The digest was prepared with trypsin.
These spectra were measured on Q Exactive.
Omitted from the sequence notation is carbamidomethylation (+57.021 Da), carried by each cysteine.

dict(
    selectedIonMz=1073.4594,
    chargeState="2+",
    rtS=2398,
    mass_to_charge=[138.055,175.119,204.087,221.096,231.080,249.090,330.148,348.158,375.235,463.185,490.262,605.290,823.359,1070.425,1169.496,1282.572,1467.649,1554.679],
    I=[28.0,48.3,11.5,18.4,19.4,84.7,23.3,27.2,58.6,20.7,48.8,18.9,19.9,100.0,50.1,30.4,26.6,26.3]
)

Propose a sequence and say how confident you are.
M(+15.99)TVDESGQLVSCSMDDTVR - very strong, 99%

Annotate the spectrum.
1070.425 [y9], 249.090 [b2], 375.235 [y3], 1169.496 [y10], 490.262 [y4], 175.119 [y1], 1282.572 [y11], 348.158 [b3], 1467.649 [y13], 1554.679 [y14], 330.148 [b3-18], 463.185 [b4], 823.359 [y7], 231.080 [b2-18], 605.290 [y5], 221.096 [a2]

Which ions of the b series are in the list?
b2, b3 and b4.

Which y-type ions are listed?
y1, y3, y4, y5, y7, y9, y10, y11, y13 and y14.

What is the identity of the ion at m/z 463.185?
That peak, m/z 463.185, is b4: the first 4 residues (MTVD), charge 1+.